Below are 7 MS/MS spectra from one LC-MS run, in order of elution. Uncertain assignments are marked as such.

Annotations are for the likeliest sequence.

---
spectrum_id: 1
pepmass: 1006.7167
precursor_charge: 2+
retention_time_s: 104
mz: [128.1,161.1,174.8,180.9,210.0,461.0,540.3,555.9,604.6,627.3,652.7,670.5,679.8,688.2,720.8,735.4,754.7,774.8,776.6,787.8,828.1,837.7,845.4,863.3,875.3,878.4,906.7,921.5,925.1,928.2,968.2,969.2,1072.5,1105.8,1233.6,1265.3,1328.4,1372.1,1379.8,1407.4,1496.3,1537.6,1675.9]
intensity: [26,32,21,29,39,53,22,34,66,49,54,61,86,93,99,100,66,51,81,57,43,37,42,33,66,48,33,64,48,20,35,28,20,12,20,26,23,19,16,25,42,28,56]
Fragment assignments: nothing assigned
Best candidate: unassigned
Observed mass: 2011.419 Da

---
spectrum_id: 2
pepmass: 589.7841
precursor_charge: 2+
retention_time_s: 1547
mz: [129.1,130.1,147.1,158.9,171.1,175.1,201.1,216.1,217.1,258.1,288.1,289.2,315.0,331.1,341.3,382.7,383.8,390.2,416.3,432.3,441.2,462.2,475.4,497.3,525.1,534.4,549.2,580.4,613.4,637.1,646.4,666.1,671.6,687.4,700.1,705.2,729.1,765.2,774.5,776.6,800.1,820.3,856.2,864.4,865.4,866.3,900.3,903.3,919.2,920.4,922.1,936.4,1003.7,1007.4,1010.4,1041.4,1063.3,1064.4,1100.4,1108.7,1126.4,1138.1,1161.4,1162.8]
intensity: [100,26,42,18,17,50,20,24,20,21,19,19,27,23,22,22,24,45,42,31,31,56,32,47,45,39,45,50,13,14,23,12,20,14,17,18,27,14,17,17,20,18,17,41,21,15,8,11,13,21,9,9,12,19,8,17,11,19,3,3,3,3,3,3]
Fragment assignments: nothing assigned
Best candidate: no reliable match
Observed mass: 1177.554 Da

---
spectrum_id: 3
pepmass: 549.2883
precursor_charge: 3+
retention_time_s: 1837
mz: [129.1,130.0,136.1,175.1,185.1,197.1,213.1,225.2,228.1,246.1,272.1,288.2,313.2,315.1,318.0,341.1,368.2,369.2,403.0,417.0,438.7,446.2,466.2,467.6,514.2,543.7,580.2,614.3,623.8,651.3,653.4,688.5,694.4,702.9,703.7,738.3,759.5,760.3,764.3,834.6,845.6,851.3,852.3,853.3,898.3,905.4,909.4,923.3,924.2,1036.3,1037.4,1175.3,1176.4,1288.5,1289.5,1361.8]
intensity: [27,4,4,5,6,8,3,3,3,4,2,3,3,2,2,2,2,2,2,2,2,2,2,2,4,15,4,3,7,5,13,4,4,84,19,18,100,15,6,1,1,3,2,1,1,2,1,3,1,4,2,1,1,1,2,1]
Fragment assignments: nothing assigned
Best candidate: unidentified
Observed mass: 1644.843 Da

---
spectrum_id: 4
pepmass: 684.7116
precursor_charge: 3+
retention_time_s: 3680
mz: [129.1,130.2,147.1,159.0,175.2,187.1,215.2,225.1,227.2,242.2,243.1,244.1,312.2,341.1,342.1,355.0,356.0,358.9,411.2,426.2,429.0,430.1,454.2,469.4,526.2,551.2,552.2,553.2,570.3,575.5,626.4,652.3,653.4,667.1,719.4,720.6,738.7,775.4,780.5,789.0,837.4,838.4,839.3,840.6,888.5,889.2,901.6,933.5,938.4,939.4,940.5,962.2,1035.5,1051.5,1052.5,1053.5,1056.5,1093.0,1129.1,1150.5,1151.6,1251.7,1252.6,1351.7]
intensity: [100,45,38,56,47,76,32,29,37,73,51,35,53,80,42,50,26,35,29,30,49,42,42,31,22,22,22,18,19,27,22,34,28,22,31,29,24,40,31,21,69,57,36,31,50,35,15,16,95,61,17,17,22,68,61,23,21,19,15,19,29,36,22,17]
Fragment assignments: nothing assigned
Best candidate: no reliable match
Observed mass: 2051.113 Da

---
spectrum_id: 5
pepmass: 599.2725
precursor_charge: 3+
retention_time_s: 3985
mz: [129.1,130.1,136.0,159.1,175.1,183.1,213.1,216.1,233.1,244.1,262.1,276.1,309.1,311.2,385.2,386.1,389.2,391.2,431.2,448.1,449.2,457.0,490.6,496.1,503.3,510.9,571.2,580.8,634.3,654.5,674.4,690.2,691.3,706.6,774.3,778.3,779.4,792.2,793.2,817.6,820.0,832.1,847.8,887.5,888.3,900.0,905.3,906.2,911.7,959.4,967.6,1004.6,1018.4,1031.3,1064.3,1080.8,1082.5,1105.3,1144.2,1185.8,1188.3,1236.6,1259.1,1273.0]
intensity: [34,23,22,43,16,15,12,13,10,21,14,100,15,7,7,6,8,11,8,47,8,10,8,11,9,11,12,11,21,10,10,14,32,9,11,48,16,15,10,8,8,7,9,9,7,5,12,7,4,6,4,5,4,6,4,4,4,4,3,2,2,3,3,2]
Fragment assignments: nothing assigned
Best candidate: unidentified
Observed mass: 1794.796 Da

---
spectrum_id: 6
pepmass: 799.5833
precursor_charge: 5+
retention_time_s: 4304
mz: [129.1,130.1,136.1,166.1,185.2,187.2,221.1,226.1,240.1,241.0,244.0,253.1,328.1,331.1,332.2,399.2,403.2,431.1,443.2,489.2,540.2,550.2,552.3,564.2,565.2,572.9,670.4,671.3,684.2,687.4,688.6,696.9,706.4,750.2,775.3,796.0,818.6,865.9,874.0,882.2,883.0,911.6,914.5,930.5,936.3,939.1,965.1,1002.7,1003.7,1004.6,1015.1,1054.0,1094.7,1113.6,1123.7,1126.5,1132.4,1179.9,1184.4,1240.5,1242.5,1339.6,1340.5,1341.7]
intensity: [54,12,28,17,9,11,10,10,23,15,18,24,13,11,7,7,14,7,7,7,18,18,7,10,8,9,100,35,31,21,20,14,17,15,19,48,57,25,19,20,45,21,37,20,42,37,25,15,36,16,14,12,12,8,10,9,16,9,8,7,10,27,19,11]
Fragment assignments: nothing assigned
Best candidate: unknown
Observed mass: 3992.880 Da

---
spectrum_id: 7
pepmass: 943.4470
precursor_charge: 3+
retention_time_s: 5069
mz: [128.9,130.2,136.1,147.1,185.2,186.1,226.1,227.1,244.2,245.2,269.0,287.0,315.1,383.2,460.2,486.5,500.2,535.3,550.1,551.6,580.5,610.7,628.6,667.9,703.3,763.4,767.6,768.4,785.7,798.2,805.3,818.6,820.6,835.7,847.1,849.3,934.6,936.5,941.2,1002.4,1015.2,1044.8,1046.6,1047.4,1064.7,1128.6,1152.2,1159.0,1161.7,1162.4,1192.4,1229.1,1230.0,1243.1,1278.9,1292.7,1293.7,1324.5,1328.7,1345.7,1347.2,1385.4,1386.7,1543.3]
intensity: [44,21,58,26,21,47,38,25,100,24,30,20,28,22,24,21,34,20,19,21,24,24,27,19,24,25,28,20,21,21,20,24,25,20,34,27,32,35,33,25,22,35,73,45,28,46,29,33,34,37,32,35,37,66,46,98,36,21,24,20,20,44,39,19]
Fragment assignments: y1 +K (147.1), b17 2+ (934.6), b20 2+ +FLK (1128.6), y9-H2O (1046.6), y9 or b19 2+ (1064.7), b21 2+ or y10 (1192.4), immonium Y (136.1), y9-H2O isotope (1047.4)
Best candidate: QTHTGERPYSCSECGKCFLKQGQLK 0.35
Observed mass: 2827.319 Da

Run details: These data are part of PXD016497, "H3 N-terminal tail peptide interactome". organism=Xenopus laevis. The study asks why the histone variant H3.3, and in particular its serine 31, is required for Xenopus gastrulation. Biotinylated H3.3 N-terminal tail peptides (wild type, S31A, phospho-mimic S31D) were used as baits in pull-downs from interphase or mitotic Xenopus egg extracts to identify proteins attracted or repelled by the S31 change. Streptavidin beads carrying biotinylated H3.3 tail peptides incubated with interphase or mitotic egg extracts, washed, on-bead trypsin/LysC digestion, C18 StageTip desalting; RSLCnano nanoLC coupled to an Orbitrap Fusion Tribrid; Sequest HF search (Proteome Discoverer). Recorded for this sample: material: egg extract; extract: biotinylated H3.3 N-terminal tail peptide pull-down, streptavidin beads. The enzyme used for digestion was trypsin. Fragmented using HCD. Fragment masses are of low resolution, good to about 0.5 m/z.